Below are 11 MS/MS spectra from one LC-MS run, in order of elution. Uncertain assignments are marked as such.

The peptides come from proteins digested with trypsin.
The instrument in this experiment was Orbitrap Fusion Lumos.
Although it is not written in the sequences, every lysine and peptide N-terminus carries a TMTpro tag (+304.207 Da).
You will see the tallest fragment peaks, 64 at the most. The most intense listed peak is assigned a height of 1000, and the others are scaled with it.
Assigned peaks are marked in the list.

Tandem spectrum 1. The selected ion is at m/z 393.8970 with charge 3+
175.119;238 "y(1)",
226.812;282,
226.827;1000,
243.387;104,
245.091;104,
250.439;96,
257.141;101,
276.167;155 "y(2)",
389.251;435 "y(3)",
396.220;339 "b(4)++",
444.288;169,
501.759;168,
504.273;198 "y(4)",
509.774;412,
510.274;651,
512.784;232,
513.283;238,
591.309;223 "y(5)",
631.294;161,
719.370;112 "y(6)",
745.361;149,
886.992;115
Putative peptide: RQSDITR - 0.99
PTMs: only the fixed ones
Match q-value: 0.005
Observed mass: 1178.669 Da
Residues the ladder does not order: none

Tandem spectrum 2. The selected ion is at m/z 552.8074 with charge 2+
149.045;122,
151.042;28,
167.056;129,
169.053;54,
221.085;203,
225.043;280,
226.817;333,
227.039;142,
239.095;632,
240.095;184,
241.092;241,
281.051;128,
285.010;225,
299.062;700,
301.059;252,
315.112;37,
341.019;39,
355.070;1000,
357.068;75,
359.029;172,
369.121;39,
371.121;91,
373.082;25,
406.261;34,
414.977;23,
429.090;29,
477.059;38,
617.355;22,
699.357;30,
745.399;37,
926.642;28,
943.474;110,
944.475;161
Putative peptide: none found
Observed mass: 1103.600 Da

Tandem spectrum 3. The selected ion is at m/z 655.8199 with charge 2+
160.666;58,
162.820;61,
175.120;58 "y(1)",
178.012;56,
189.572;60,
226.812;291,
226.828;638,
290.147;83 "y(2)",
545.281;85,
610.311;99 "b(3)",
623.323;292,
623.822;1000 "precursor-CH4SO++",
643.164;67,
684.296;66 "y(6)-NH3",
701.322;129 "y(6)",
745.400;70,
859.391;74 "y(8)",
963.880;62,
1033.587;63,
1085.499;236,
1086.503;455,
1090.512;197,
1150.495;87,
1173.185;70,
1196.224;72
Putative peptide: M[+15.9949]ASPGQEDR - 0.90
PTMs: oxidation on M1
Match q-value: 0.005
Observed mass: 1309.625 Da
Residues the ladder does not order: A2-S3, P4-E7

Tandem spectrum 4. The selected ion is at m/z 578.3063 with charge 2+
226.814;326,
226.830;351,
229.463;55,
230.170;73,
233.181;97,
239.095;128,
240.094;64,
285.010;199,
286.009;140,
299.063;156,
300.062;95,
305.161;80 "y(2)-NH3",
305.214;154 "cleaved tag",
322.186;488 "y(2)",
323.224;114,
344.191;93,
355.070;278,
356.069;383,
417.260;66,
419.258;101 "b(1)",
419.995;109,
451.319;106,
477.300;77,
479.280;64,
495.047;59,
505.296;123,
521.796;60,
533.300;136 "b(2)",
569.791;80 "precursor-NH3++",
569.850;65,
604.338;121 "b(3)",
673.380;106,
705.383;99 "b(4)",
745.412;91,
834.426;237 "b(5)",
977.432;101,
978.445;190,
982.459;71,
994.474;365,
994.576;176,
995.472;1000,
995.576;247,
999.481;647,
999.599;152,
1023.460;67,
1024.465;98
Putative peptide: NNATEFR - 0.95
PTMs: only the fixed ones
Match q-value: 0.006
Observed mass: 1154.598 Da
Residues the ladder does not order: F6-R7

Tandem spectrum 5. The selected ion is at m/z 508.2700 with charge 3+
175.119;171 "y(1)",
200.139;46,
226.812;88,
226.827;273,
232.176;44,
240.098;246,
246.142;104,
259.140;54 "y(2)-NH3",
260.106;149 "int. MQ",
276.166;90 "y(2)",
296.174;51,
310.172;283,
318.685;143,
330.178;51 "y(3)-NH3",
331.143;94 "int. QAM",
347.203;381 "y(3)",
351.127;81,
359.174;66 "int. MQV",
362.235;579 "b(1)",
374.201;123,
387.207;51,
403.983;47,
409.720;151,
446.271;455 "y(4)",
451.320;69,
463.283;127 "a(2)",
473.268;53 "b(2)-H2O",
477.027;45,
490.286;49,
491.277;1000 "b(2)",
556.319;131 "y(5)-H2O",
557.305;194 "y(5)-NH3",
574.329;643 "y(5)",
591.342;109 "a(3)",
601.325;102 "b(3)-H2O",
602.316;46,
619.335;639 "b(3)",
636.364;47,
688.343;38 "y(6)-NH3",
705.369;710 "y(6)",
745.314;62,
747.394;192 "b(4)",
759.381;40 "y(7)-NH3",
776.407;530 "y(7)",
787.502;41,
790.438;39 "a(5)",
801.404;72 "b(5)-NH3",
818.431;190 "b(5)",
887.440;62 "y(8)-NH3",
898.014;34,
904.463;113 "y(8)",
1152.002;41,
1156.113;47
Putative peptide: GEQQAMQVATR - 0.99
PTMs: only the fixed ones
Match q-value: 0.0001
Observed mass: 1521.788 Da
Residues the ladder does not order: none

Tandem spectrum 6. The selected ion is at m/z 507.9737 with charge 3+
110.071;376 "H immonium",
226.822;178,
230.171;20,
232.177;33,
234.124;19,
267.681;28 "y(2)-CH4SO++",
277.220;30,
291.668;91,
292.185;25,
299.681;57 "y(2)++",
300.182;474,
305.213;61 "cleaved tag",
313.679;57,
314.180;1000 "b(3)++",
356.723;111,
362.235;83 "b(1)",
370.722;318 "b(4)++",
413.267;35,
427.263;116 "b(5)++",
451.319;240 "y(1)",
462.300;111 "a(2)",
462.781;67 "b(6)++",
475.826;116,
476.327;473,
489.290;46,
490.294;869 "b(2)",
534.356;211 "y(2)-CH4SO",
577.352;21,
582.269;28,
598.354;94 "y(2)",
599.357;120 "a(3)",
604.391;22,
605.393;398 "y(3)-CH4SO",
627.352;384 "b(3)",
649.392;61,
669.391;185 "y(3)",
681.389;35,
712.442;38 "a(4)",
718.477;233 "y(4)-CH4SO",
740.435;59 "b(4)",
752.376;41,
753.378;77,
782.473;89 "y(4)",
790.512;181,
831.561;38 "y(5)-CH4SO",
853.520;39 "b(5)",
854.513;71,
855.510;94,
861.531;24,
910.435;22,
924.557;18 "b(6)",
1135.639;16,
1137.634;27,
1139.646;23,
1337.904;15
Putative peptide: GQHLLAM[+15.9949]K - 0.99
PTMs: oxidation on M7
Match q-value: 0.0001
Observed mass: 1520.899 Da
Residues the ladder does not order: none

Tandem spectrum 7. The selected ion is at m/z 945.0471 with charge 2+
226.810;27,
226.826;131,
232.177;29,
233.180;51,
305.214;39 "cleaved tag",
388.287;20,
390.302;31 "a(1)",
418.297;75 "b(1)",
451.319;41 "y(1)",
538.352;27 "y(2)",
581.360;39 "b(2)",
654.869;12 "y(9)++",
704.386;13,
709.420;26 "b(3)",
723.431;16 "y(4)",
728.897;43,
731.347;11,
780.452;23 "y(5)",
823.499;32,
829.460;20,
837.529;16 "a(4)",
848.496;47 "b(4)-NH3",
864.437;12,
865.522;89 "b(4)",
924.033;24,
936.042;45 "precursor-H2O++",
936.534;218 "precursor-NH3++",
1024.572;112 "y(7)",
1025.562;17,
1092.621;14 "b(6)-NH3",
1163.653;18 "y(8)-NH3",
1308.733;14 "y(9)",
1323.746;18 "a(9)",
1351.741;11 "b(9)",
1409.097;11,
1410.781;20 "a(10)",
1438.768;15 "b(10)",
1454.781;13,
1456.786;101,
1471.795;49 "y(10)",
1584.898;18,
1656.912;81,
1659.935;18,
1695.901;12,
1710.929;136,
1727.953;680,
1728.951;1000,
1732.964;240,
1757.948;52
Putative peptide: IYQRPFGGQSK - 0.99
PTMs: only the fixed ones
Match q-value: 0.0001
Observed mass: 1888.080 Da
Residues the ladder does not order: P5-F6, G8-Q9

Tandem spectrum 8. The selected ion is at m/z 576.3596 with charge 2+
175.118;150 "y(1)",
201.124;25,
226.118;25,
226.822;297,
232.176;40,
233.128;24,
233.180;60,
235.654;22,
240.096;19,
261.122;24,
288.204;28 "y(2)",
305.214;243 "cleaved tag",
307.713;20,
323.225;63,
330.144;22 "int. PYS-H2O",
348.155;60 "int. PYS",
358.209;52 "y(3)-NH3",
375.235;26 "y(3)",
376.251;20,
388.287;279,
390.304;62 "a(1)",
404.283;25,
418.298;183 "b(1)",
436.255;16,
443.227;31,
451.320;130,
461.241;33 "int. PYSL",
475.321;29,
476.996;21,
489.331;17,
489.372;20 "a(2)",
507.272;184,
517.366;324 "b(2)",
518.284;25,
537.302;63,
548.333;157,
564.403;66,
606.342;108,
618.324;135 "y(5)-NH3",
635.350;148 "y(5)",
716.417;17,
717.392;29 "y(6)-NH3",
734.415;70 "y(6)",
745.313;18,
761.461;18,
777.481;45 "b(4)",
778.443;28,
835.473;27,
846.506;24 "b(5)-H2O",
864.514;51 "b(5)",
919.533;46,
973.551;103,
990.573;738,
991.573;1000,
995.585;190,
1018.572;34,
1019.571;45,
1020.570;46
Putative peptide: LVPYSLR - 0.80; alternatively anything else - 0.20
Observed mass: 1150.705 Da

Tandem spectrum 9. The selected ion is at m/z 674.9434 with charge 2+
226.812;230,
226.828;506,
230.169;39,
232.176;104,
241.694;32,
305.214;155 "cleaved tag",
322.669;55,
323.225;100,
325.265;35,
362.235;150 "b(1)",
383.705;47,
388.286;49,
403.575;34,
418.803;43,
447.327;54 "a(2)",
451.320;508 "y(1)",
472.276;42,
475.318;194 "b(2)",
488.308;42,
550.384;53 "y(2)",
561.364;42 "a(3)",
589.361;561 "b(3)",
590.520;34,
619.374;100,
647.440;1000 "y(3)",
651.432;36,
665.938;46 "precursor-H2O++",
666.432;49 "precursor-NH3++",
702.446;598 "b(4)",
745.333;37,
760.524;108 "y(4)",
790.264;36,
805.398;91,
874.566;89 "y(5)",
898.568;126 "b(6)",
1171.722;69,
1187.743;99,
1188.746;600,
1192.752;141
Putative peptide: GLNLPVK - 0.90
PTMs: only the fixed ones
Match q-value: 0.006
Observed mass: 1347.872 Da
Residues the ladder does not order: none

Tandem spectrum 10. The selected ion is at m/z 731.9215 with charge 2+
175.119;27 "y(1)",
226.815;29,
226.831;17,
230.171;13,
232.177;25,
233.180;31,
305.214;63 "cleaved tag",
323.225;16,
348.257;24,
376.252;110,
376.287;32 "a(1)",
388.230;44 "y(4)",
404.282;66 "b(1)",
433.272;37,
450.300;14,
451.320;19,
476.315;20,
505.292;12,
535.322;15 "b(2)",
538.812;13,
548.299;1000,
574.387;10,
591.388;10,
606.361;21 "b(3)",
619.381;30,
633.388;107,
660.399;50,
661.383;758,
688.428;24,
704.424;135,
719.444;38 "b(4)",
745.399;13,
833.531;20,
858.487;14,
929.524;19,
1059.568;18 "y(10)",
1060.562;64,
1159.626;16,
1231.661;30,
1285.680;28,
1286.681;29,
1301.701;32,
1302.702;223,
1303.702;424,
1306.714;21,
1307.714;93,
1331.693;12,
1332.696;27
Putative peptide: VMALINEAAAR - 0.90
PTMs: only the fixed ones
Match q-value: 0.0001
Observed mass: 1461.828 Da
Residues the ladder does not order: I5-E7

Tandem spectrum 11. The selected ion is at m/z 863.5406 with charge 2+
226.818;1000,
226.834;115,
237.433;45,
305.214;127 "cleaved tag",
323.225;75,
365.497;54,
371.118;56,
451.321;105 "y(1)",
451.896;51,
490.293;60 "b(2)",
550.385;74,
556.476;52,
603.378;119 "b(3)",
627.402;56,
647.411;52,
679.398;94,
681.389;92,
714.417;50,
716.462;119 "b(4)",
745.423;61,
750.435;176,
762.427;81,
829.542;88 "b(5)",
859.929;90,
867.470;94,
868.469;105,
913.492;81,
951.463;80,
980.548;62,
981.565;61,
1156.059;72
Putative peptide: NAILIVEFAK - 0.80; alternatively anything else - 0.20
Observed mass: 1725.067 Da